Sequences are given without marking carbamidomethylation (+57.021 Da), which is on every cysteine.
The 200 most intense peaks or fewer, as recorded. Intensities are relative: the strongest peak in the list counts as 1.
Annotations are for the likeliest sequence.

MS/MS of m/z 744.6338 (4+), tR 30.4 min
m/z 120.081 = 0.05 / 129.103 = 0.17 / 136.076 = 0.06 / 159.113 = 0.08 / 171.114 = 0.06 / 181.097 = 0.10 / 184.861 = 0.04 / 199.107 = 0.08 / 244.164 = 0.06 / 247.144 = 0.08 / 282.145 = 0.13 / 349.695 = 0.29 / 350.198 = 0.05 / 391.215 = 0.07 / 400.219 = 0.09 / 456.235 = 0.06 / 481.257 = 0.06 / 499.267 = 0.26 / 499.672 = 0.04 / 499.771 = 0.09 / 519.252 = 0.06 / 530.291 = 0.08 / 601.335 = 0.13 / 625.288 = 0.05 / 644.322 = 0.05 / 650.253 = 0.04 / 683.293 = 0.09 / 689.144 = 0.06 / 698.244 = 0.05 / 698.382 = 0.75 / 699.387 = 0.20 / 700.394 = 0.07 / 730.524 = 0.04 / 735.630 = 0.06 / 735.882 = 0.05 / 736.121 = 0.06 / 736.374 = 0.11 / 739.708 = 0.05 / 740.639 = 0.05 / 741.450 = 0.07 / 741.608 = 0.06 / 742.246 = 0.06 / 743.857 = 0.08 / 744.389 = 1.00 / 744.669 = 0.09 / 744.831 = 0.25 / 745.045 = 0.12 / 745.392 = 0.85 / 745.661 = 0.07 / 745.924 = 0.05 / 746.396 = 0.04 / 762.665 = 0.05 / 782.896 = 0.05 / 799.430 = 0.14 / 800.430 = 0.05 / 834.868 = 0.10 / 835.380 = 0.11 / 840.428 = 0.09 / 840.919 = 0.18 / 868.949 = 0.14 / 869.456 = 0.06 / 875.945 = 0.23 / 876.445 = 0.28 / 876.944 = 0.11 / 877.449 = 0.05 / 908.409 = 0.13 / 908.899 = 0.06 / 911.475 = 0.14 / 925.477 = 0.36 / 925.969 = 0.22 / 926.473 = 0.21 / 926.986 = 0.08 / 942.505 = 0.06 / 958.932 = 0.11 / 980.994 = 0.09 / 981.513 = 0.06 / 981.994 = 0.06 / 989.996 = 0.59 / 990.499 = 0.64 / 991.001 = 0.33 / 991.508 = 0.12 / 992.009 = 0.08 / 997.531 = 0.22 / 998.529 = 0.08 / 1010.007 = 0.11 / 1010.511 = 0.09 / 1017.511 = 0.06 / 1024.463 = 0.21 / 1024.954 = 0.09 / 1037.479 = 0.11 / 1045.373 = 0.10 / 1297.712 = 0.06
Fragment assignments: {"698.38": "y7+", "990.50": "b20++ 13C", "990.00": "b20++", "925.48": "b19++", "991.00": "b20++ 13C2", "349.70": "y7++", "876.45": "b18++ 13C", "499.27": "y10++", "875.95": "b18++", "997.53": "y10+", "699.39": "y7+ 13C", "129.10": "y1-H2O+", "799.43": "y8+", "601.34": "y6+", "991.51": "b20++ 13C3", "876.94": "b18++ 13C2", "181.10": "internal PT-H2O", "499.77": "y10++ 13C", "840.43": "b17++", "980.99": "b20-H2O++", "400.22": "y8++", "199.11": "internal PT", "998.53": "y10+ 13C", "530.29": "y5+", "391.22": "y8-H2O++", "700.39": "y7+ 13C2", "244.16": "y2+", "1017.51": "y20++", "171.11": "internal VA", "350.20": "y7++ 13C", "782.90": "b16++", "877.45": "b18++ 13C3", "800.43": "y8+ 13C"}
Possible sequences:
* KPVATASLSSPSAVHMDAVEPTTPASQAPK [0.90]
Elemental formula: C128H211N35O44S
Monoisotopic mass: 2974.5070 Da
Bonds covered: 11 of 29
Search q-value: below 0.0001
Source protein: G patch domain-containing protein 2-like (GPATCH2L, Q9NWQ4)
Precursor neutral mass: 2974.506 Da

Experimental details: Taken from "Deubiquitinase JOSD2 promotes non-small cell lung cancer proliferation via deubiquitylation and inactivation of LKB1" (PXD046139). Taxon: Homo sapiens. The study asks how the deubiquitinase JOSD2 promotes non-small cell lung cancer growth, and it identifies LKB1 as a substrate whose kinase activity JOSD2 suppresses. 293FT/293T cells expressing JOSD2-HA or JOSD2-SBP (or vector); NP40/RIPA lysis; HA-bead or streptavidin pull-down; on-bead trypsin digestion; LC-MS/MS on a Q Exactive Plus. Digested with trypsin. Instrument: Q Exactive Plus (fragmentation by HCD).